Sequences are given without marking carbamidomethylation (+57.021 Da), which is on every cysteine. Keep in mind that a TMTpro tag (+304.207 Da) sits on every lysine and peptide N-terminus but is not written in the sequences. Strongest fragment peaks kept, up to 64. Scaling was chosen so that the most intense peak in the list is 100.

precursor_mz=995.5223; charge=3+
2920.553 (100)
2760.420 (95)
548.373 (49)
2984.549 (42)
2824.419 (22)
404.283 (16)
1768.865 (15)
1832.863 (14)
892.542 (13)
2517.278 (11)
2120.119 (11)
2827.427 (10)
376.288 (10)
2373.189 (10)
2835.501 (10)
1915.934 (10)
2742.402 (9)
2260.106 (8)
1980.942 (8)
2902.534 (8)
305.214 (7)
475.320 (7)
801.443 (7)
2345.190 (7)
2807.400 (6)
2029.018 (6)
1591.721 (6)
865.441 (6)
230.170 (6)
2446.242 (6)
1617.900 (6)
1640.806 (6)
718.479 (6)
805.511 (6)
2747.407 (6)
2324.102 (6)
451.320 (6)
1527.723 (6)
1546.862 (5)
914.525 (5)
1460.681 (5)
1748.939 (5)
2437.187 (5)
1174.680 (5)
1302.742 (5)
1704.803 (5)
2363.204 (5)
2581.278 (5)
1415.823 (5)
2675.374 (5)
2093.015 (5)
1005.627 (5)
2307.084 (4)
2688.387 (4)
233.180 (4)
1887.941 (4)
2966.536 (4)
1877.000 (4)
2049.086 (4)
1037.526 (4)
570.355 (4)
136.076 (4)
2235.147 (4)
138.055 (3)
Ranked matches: unassigned

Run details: Sample: Rattus norvegicus. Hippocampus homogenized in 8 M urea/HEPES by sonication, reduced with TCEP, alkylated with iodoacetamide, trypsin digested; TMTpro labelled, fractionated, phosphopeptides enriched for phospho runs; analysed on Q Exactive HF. Sample conditions: material: hippocampus; time: aged (70 weeks old at start); tmt mix: ethanol gavage and water gavage rats; fraction: 20. Enzyme used for proteolysis: trypsin. Measured on Q Exactive HF.